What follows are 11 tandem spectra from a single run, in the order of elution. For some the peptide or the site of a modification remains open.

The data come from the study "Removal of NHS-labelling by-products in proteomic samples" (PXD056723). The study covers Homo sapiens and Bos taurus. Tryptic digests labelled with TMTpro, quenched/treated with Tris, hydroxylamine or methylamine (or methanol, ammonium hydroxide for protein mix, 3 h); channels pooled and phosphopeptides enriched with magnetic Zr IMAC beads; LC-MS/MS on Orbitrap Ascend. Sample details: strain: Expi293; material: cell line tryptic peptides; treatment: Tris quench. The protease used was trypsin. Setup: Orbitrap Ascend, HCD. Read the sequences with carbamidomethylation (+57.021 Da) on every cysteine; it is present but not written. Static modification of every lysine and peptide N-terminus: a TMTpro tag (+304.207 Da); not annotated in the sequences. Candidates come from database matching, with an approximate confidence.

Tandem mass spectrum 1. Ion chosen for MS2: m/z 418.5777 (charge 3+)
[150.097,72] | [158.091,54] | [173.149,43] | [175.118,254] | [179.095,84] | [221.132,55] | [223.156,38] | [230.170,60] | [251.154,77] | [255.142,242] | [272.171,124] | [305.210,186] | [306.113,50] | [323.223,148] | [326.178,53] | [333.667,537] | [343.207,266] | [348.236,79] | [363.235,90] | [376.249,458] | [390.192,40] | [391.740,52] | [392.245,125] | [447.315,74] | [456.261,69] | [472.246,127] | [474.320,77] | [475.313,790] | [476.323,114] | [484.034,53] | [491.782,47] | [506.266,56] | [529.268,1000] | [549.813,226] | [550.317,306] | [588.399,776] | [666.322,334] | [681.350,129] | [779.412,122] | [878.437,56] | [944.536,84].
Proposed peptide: AVLHGEAPR [firm, 99%]
Matched peaks: y1-NH3 = 158.091; y1 = 175.118; y2-NH3 = 255.142; y2 = 272.171; intact tag = 305.210; y3-NH3 = 326.178; y6²⁺ = 333.667; y3 = 343.207; b4²⁺ = 363.235; b1 = 376.249; b5²⁺ = 391.740; a2 = 447.315; b6²⁺ = 456.261; y4 = 472.246; b2 = 475.313; b7²⁺ = 491.782; y5 = 529.268; b3 = 588.399; y6 = 666.322; y7 = 779.412

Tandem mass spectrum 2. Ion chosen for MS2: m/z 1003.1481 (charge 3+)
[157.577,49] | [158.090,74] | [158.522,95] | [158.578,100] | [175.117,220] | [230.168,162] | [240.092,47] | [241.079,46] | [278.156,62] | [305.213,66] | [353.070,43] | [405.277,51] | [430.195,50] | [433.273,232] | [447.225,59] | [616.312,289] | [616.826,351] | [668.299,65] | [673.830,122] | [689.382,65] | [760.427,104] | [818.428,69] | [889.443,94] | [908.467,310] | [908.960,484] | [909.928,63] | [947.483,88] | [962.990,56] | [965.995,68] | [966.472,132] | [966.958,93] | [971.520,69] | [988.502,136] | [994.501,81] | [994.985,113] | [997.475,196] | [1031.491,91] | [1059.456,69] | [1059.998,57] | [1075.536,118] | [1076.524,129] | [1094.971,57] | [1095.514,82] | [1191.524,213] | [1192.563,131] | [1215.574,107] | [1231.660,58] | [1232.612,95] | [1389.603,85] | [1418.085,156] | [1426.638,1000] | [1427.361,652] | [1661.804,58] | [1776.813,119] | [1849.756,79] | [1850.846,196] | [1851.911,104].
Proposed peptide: QQQEEEDLN(+0.98)LEDRGEETVLGGGTR [fair, 75%]; or QQQEEEDLNLEDRGEETVLGGGTR picked at isotope +1 [speculative, 10%]
Matched peaks for the leading candidate: y1-NH3 = 158.090; y1 = 175.117; intact tag = 305.213; a1 = 405.277; b1 = 433.273; y5 = 447.225; y12²⁺ = 616.312; y13²⁺ = 673.830; b3 = 689.382; y8 = 760.427; b4 = 818.428; y17²⁺ = 908.960; b5 = 947.483; y18²⁺ = 966.472; b13²⁺ = 966.958; parent-NH3³⁺ = 997.475; b15²⁺ = 1059.998; y11 = 1075.536; b6 = 1076.524; y20²⁺ = 1095.514; b7 = 1191.524; b18-H2O²⁺ = 1215.574; y12 = 1231.660; b11 = 1661.804; b12 = 1776.813

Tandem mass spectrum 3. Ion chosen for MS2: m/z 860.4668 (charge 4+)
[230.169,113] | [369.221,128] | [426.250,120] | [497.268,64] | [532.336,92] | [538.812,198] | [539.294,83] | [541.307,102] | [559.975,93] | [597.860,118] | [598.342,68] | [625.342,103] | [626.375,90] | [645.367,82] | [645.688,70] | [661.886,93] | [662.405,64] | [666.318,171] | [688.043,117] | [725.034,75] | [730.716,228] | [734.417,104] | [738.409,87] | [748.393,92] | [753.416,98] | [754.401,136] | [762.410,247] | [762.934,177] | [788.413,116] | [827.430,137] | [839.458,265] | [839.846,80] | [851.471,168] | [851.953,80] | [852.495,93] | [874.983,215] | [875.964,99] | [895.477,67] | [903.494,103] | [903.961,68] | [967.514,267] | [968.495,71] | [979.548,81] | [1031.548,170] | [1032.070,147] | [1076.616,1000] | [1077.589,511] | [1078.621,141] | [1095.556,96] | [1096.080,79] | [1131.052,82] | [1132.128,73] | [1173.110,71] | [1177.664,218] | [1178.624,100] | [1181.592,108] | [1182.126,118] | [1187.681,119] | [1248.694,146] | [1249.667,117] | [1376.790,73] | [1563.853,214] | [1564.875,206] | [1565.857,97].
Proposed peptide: QRHELLLGAGSGPGAGQQQATPGALLQAGPPR picked at isotope +1 [fair, 80%]; or QRHELLLGAGSGPGAGQQQ(+0.98)ATPGALLQAGPPR [speculative, 5%]
Matched peaks for the leading candidate: y3 = 369.221; y4 = 426.250; y11²⁺ = 538.812; b14³⁺ = 559.975; b7²⁺ = 597.860; y6 = 625.342; b8²⁺ = 626.375; b17³⁺ = 645.367; b9²⁺ = 661.886; b18³⁺ = 688.043; b19³⁺ = 730.716; y7 = 738.409; b12-H2O²⁺ = 753.416; b20³⁺ = 754.401; b14²⁺ = 839.458; b15²⁺ = 874.983; b16²⁺ = 903.494; b17²⁺ = 967.514; y10 = 979.548; b18²⁺ = 1031.548; y11 = 1076.616; b21-NH3²⁺ = 1173.110; y12 = 1177.664; y13 = 1248.694; b23-H2O²⁺ = 1249.667; y14 = 1376.790

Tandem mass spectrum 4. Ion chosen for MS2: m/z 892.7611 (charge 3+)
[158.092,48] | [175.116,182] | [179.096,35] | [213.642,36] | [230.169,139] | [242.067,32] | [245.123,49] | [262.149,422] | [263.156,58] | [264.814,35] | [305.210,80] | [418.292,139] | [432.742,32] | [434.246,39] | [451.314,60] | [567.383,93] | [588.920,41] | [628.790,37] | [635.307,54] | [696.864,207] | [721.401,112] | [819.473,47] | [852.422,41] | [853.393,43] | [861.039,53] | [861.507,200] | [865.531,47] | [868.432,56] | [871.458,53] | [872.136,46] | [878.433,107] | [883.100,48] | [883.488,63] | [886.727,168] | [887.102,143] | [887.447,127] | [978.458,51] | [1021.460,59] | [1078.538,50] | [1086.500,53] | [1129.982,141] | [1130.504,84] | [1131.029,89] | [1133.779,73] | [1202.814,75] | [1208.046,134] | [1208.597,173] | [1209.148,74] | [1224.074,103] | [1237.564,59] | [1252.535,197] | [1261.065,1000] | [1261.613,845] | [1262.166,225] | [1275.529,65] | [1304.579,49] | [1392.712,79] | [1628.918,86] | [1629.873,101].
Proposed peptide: LSSEMNTSTVNSAREELMESR picked at isotope +1 [tentative, 55%]; or LSSEMN(+0.98)TSTVNSAREELMESR [speculative, 15%]
Matched peaks for the leading candidate: y1-NH3 = 158.092; y1 = 175.116; y2-NH3 = 245.123; y2 = 262.149; intact tag = 305.210; b1 = 418.292; y5 = 635.307; b4 = 721.401; b5 = 852.422; y11-NH3 = 1304.579

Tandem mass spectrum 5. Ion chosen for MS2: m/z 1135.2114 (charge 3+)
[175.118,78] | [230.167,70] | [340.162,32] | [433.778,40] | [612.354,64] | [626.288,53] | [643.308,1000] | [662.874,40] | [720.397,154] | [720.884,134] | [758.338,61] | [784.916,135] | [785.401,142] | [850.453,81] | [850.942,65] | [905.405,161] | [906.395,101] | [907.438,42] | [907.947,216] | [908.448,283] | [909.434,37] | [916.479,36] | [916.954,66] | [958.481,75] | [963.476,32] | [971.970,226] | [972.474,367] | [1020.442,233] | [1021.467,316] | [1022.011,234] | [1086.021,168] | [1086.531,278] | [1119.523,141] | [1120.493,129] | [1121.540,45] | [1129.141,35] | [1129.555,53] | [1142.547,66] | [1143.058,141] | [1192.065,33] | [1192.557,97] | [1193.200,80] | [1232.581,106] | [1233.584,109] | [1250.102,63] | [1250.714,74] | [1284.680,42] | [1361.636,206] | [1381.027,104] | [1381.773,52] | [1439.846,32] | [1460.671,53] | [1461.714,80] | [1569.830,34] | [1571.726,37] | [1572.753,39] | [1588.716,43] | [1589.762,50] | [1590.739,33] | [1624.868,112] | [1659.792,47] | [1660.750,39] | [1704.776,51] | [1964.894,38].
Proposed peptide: KEVEETDEMDQ(+0.98)VELVDFDPNQER [good, 95%]
Matched peaks: y1 = 175.118; int PNQ = 340.162; b2²⁺ = 433.778; b5²⁺ = 612.354; y5-NH3 = 626.288; y5 = 643.308; b6²⁺ = 662.874; b7²⁺ = 720.397; y6 = 758.338; b8²⁺ = 784.916; b9²⁺ = 850.453; y7 = 905.405; b10²⁺ = 907.947; b10²⁺ 13C = 908.448; b11-H2O²⁺ = 963.476; b11²⁺ = 972.474; y8 = 1020.442; b12²⁺ = 1022.011; b13²⁺ = 1086.531; y9 = 1119.523; parent-NH3³⁺ = 1129.555; b14²⁺ = 1143.058; y10 = 1232.581; y10 13C = 1233.584; b16²⁺ = 1250.102; y11 = 1361.636; y13-H2O = 1571.726; y13 = 1589.762; y14 = 1704.776

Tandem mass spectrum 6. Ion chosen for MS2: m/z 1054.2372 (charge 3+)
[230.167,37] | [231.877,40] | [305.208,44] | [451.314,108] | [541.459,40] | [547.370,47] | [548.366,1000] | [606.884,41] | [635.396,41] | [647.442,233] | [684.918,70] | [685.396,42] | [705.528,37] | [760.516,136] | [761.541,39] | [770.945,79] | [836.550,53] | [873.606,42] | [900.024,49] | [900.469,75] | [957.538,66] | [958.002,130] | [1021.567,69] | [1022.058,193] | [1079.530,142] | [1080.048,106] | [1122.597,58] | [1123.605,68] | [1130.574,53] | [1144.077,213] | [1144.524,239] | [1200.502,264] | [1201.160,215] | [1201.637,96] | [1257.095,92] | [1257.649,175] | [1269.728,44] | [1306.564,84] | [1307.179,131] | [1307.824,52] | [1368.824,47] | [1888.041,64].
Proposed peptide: KVTFQGVGDEEDEDEIIVPK picked at isotope +1 [firm, 99%]
Matched peaks: intact tag = 305.208; y1 = 451.314; y2 = 548.366; b5²⁺ = 606.884; b6²⁺ = 635.396; y3 = 647.442; b7²⁺ = 684.918; y4 = 760.516; b9²⁺ = 770.945; y5 = 873.606; b14²⁺ = 1079.530; b15²⁺ = 1144.077; b7 = 1368.824

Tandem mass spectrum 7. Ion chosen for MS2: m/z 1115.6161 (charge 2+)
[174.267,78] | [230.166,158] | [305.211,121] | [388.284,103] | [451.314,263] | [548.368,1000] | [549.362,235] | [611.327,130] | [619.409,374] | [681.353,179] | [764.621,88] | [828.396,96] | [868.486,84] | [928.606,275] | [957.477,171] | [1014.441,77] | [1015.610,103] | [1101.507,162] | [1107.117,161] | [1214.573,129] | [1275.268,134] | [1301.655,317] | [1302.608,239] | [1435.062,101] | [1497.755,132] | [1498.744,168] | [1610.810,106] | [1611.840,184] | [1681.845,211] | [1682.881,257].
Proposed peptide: NFDFEGSLSPVIAPK picked at isotope +1 [firm, 99%]
Matched peaks: intact tag = 305.211; y1 = 451.314; y2 = 548.368; y3 = 619.409; b3 = 681.353; y6 = 928.606; b5 = 957.477; b7 = 1101.507; b8 = 1214.573; b9 = 1301.655; b11 = 1497.755; b12 = 1610.810; b13 = 1681.845

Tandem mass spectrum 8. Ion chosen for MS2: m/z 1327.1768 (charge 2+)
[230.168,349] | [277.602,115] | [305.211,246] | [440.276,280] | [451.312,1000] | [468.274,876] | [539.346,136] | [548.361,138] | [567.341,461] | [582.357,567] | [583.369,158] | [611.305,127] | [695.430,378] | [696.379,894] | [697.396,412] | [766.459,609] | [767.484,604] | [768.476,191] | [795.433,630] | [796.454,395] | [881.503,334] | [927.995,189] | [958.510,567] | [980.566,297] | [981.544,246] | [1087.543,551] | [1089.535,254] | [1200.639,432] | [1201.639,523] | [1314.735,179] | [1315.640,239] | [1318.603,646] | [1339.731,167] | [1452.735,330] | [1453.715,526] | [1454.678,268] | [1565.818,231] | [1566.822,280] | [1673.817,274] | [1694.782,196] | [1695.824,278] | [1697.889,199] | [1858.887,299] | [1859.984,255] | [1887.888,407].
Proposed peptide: YVEVYEINNEDVDALMK picked at isotope +1 [tentative, 50%]; or YVEVYEINN(+0.98)EDVDALMK [speculative, 25%]; or YVEVYEIN(+0.98)NEDVDALMK [speculative, 10%]
Matched peaks for the leading candidate: intact tag = 305.211; a1 = 440.276; y1 = 451.312; b1 = 468.274; a2 = 539.346; b2 = 567.341; y2 = 582.357; y3 = 695.430; b3 = 696.379; y5 = 881.503; b5 = 958.510; y6 = 980.566; b6 = 1087.543; b7 = 1200.639; b7 13C = 1201.639; y10 = 1452.735; y11 = 1565.818; y11 13C = 1566.822

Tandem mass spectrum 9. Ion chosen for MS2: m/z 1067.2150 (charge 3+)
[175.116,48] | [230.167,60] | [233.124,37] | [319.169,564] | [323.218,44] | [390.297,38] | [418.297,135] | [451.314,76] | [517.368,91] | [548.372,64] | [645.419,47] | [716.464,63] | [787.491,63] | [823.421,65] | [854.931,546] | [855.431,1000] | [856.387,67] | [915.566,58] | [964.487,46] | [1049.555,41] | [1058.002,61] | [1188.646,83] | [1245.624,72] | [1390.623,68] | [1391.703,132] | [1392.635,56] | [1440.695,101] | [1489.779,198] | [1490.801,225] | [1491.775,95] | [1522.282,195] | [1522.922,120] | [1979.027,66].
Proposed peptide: LVQAAQMLQSDPYSVPARDYLIDGSR picked at isotope +2 [good, 90%]
Matched peaks: y1 = 175.116; y3 = 319.169; a1 = 390.297; b1 = 418.297; b2 = 517.368; b3 = 645.419; b4 = 716.464; b5 = 787.491; y7 = 823.421; y15²⁺ = 854.931; y15²⁺ 13C = 855.431; b6 = 915.566; y11-NH3 = 1245.624; b11 = 1489.779

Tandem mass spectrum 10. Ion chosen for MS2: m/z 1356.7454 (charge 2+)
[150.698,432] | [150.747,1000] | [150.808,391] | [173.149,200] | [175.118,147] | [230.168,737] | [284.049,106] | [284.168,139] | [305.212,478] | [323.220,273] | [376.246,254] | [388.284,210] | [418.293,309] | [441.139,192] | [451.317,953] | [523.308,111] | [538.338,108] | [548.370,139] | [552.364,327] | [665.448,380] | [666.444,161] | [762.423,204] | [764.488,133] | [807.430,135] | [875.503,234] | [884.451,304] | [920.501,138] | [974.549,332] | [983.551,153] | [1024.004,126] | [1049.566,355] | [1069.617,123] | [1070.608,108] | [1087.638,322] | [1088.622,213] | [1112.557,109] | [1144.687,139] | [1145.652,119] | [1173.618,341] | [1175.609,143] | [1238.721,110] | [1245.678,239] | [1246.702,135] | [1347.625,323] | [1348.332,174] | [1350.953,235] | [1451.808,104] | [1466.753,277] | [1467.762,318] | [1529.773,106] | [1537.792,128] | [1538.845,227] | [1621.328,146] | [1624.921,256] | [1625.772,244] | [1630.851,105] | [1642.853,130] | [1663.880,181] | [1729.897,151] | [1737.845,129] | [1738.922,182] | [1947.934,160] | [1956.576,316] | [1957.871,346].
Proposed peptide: ISEQIVIGTPGTVLDWCSK picked at isotope +1 [good, 85%]
Matched peaks: intact tag = 305.212; b1 = 418.293; y1 = 451.317; y2 = 538.338; b4 = 762.423; b5 = 875.503; y4 = 884.451; b7 = 1087.638; y6 = 1112.557; b8 = 1144.687; y10 = 1466.753; y10 13C = 1467.762

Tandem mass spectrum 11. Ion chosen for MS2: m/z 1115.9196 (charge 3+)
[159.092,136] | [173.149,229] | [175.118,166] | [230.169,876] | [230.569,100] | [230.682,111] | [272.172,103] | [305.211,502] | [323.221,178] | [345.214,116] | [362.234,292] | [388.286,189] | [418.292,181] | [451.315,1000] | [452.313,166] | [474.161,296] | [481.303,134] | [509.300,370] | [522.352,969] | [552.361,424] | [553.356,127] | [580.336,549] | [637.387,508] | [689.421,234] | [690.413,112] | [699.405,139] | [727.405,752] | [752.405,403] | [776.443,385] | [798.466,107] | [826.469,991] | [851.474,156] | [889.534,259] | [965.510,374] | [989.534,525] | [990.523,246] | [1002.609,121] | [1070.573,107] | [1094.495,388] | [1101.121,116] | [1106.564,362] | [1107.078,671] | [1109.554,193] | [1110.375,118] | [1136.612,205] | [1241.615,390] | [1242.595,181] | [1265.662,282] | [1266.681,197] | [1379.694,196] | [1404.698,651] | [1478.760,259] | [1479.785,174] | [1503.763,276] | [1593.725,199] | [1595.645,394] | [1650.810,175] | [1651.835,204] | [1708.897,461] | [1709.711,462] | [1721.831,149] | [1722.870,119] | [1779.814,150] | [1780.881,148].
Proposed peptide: DGLVSLLTTSEGADEPQRLQFPLPTAQR picked at isotope +2 [tentative, 40%]; or DGLVSLLTTSEGADEPQ(+0.98)RLQFPLPTAQR picked at isotope +1 [speculative, 5%]; or DGLVSLLTTSEGADEPQRLQFPLPTAQ(+0.98)R picked at isotope +1 [speculative, 5%]
Matched peaks for the leading candidate: y1 = 175.118; intact tag = 305.211; b4 = 689.421; b5 = 776.443; b6 = 889.534; b7 = 1002.609